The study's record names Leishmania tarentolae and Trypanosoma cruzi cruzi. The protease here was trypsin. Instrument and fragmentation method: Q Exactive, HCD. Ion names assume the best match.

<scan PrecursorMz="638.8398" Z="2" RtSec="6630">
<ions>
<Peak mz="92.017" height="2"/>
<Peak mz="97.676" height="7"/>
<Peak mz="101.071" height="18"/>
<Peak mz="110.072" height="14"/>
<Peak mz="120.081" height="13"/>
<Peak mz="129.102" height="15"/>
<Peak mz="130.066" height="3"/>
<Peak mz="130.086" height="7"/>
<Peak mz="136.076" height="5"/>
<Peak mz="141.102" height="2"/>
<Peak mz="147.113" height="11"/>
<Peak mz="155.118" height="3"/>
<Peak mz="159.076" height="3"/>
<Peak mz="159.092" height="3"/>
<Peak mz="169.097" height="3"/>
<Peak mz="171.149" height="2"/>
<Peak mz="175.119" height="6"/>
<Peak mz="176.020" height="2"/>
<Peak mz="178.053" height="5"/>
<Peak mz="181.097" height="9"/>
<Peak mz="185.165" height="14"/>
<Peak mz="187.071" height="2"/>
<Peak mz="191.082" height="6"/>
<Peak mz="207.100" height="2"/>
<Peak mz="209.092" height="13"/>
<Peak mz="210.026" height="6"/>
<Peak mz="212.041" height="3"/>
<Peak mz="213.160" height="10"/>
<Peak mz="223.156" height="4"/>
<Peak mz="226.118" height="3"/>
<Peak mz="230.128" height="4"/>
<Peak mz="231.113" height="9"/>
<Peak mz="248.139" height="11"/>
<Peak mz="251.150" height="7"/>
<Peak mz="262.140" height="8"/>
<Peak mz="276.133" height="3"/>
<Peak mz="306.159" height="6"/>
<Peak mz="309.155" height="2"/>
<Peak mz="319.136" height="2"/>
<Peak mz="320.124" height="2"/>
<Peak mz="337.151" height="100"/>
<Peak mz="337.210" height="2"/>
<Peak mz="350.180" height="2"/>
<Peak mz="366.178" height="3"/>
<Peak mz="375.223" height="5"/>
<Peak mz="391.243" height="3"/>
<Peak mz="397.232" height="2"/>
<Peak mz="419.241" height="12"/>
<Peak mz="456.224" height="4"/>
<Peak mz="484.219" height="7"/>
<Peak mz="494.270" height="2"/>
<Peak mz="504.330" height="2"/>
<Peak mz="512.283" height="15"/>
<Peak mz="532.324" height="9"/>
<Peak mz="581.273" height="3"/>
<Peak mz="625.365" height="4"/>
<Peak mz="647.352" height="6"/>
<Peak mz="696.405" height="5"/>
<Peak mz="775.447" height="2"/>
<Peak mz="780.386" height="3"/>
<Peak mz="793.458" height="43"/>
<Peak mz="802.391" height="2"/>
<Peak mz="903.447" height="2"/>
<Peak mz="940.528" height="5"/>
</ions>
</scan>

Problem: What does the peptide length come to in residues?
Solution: A total of 11 residues.

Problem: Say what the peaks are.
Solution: 101.071 is imm(Q), 110.072 is imm(H), 120.081 is imm(F), 129.102 is y1-H2O, 130.086 is y1-NH3, 141.102 is internal PA-CO, 147.113 is y1, 169.097 is internal PA, 181.097 is a2, 191.082 is b2-H2O, 209.092 is b2, 223.156 is internal IH-CO, 226.118 is internal PQ, 248.139 is internal QF-CO, 251.150 is internal IH, 262.140 is y2, 276.133 is internal QF, 309.155 is a3, 319.136 is b3-H2O, 320.124 is b3-NH3, 337.151 is b3, 366.178 is internal HID, 375.223 is y3, 397.232 is y7²⁺, 419.241 is internal PAIH, 456.224 is a4, 484.219 is b4, 494.270 is y4-H2O, 512.283 is y4, 532.324 is internal PAIHI, 581.273 is b5, 625.365 is y5, 647.352 is internal PAIHID, 696.405 is y6, 775.447 is y7-H2O, 793.458 is y7, 940.528 is y8

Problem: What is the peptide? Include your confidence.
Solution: {"(pyro)-QPQFPAIHIDK": "99%"}

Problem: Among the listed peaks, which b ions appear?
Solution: b2, b3, b4 and b5.